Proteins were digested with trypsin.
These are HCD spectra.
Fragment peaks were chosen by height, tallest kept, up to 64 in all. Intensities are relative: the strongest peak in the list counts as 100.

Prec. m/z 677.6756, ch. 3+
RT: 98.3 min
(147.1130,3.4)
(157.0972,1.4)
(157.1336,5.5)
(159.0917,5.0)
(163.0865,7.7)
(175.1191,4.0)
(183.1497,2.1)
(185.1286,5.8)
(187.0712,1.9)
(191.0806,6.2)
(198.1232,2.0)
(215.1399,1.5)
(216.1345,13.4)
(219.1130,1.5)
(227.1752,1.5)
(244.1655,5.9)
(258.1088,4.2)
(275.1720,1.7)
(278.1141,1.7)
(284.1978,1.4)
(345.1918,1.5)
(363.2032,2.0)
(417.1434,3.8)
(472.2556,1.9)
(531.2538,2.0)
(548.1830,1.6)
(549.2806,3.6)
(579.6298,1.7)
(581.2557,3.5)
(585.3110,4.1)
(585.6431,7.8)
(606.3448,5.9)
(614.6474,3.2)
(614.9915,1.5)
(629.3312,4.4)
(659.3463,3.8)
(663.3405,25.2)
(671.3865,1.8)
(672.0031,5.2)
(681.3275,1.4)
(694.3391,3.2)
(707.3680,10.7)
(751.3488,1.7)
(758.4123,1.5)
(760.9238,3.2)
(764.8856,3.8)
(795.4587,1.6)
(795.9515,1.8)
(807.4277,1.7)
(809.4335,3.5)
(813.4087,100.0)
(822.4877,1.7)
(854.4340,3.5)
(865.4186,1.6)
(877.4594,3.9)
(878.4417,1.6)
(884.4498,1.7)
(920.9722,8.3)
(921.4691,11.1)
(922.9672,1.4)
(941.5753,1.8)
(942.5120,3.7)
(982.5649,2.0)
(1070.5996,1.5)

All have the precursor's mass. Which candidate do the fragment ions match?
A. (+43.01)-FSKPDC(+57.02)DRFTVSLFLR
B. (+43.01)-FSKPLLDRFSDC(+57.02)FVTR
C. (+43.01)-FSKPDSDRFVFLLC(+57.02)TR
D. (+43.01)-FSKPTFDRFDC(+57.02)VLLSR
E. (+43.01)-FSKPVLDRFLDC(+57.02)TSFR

Option C. Looking at matched b and y ions, we get 9 for A, 8 for B, 11 for C, 7 for D and 7 for E.

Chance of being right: 99%
Peak labels:
- 813.4087: y13^2+
- 216.1345: internal-SK
- 921.4691: y15^2+ isotope
- 707.3680: y11^2+
- 920.9722: y15^2+
- 585.6431: y14^3+ isotope
- 163.0865: a1
- 191.0806: b1
- 606.3448: y9^2+
- 672.0031: p-17^3+
- 585.3110: y14^3+
- 175.1191: y1
- 877.4594: y14^2+
- 764.8856: y12^2+
- 549.2806: y4
- 809.4335: y6
- 198.1232: internal-SK-18
- 278.1141: b2
- 227.1752: internal-LL